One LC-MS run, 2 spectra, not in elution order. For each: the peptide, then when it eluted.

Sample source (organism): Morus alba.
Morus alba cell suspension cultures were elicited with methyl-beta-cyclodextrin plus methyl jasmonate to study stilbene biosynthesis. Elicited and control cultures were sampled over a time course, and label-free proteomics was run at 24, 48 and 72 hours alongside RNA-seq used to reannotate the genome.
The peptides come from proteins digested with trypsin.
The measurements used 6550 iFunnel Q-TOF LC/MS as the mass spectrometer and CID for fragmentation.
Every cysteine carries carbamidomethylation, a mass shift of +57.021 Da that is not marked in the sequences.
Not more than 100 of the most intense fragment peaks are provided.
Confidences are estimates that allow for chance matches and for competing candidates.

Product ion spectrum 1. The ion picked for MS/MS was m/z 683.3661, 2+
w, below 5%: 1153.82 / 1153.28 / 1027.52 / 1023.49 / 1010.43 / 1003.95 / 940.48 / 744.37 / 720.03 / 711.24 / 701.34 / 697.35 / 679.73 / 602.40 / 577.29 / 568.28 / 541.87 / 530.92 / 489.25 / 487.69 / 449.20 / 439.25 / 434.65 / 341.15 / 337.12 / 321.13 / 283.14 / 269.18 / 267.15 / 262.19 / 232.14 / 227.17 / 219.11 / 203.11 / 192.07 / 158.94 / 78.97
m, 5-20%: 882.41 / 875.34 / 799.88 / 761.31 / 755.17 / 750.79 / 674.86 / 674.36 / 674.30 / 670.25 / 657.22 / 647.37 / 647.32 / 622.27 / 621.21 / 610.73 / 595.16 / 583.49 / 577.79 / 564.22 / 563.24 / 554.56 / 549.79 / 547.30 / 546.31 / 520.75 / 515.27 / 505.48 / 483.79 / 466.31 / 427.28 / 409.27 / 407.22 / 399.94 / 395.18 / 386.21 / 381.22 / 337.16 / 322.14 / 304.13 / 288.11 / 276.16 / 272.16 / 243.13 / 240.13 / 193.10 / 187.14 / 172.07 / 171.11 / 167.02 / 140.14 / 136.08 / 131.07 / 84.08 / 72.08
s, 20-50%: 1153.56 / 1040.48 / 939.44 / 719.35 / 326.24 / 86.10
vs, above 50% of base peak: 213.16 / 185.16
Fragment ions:
- y2+, 276.16
- y5+, 547.30
- y7+, 719.35
- y8+, 882.41
- y9+, 939.44
- y10+, 1040.48
- y10++, 520.75
- y11+, 1153.56
- y11++, 577.29
- b2+, 213.16
- b3+, 326.24
- b4+, 427.28
- b6+, 647.37
- y7-H2O+, 701.34
- y11-H2O++, 568.28
- b4-H2O+, 409.27
- b7-H2O+, 744.37
- a2+, 185.16
- prec-H2O++, 674.36
- prec-NH3++, 674.86
- int. IL, 227.17
- int. TGY-H2O, 304.13
- int. TGY, 322.14
- int. YN(+0.98)GI, 449.20
- immonium V, 72.08
- immonium K-NH3, 84.08
- immonium L/I, 86.10
- immonium Y, 136.08
First choice: VILTGYN(+0.98)GIASEK, 95%
RT (min): 51.4

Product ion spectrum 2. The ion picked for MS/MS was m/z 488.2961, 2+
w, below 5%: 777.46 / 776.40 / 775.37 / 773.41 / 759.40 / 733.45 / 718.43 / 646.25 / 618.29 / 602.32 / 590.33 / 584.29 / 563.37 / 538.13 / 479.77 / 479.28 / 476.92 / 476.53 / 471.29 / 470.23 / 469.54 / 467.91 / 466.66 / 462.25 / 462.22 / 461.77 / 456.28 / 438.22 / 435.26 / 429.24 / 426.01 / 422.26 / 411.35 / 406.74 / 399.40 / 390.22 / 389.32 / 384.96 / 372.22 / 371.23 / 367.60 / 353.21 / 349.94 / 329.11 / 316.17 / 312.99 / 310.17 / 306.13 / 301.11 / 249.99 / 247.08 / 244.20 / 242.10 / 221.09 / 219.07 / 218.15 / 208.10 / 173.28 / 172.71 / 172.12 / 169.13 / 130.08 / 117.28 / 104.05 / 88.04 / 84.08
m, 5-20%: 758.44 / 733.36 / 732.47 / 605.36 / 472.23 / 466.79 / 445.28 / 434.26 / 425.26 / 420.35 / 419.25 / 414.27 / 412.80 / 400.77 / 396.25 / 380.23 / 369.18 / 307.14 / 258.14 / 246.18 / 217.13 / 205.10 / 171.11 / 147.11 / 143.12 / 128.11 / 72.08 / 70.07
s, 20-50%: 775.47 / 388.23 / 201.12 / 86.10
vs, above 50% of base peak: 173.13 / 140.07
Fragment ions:
- y1+, 147.11
- y2+, 246.18
- y4+, 434.26
- y5+, 605.36
- y6+, 718.43
- y7+, 775.47
- y7++, 388.23
- b2+, 201.12
- b3+, 258.14
- b4+, 371.23
- y7-NH3+, 758.44
- b4-H2O+, 353.21
- a2+, 173.13
- prec-H2O++, 479.28
- prec-NH3++, 479.77
- int. LG-CO, 143.12
- int. LG, 171.11
- immonium V, 72.08
- immonium L/I, 86.10
First choice: SLGLK(+43.01)TSVK, 90%
RT (min): 38.8